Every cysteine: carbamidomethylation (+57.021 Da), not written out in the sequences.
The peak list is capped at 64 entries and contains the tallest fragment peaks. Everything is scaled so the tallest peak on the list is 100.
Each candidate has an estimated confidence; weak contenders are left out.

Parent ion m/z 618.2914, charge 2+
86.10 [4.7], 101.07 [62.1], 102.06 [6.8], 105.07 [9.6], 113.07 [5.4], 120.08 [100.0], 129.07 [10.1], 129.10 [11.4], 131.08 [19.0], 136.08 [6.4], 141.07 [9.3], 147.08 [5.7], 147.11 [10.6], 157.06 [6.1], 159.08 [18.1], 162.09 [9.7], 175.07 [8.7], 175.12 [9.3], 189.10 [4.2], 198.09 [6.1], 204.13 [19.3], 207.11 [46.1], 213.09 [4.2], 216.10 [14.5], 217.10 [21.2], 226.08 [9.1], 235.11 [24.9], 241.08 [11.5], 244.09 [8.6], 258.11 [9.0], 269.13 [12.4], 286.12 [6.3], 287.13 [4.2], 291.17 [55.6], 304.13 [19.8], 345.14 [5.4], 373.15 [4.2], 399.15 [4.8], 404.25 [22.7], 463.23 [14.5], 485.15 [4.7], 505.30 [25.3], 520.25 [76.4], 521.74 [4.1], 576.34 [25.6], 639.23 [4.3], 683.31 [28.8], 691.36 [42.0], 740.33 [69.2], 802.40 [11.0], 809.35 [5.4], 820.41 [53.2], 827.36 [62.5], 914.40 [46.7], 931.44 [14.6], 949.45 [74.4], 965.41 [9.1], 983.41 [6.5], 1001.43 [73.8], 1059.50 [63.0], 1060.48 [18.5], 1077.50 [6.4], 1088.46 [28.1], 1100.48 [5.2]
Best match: ASQEEDATLSGK
Est. probability: 0.50
Next best: ASQEEDATISGK [0.50]
Fragment matches, assuming the first:
86.10 [4.7] = L/I immonium, 101.07 [62.1] = Q immonium, 102.06 [6.8] = E immonium, 105.07 [9.6] = none, 113.07 [5.4] = none, 120.08 [100.0] = none, 129.07 [10.1] = none, 129.10 [11.4] = y1-H2O, 131.08 [19.0] = a2, 136.08 [6.4] = none, 141.07 [9.3] = b2-H2O, 147.08 [5.7] = none, 147.11 [10.6] = y1, 157.06 [6.1] = none, 159.08 [18.1] = b2, 162.09 [9.7] = none, 175.07 [8.7] = none, 175.12 [9.3] = none, 189.10 [4.2] = none, 198.09 [6.1] = none, 204.13 [19.3] = y2, 207.11 [46.1] = none, 213.09 [4.2] = none, 216.10 [14.5] = none, 217.10 [21.2] = none, 226.08 [9.1] = none, 235.11 [24.9] = none, 241.08 [11.5] = none, 244.09 [8.6] = none, 258.11 [9.0] = none, 269.13 [12.4] = b3-H2O, 286.12 [6.3] = none, 287.13 [4.2] = b3, 291.17 [55.6] = y3, 304.13 [19.8] = none, 345.14 [5.4] = internal SQE, 373.15 [4.2] = none, 399.15 [4.8] = b4-NH3, 404.25 [22.7] = y4, 463.23 [14.5] = none, 485.15 [4.7] = none, 505.30 [25.3] = y5, 520.25 [76.4] = none, 521.74 [4.1] = none, 576.34 [25.6] = y6, 639.23 [4.3] = none, 683.31 [28.8] = none, 691.36 [42.0] = y7, 740.33 [69.2] = none, 802.40 [11.0] = y8-H2O, 809.35 [5.4] = none, 820.41 [53.2] = y8, 827.36 [62.5] = none, 914.40 [46.7] = none, 931.44 [14.6] = y9-H2O, 949.45 [74.4] = y9, 965.41 [9.1] = none, 983.41 [6.5] = none, 1001.43 [73.8] = none, 1059.50 [63.0] = y10-H2O, 1060.48 [18.5] = y10-NH3, 1077.50 [6.4] = y10, 1088.46 [28.1] = none, 1100.48 [5.2] = none

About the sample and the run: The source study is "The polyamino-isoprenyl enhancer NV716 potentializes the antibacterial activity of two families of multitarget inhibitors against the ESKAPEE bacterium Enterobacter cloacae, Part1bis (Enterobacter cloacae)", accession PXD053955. The sample comes from Enterobacter cloacae. Sample conditions: strain: ATCC 23355; material: cell lysate; extract: streptavidin enrichment of click-labelled proteins. Peptides were generated by digestion with trypsin. MS instrument: Q Exactive Plus. Fragment peaks have been charge-reduced to 1+ wherever their charge could be determined.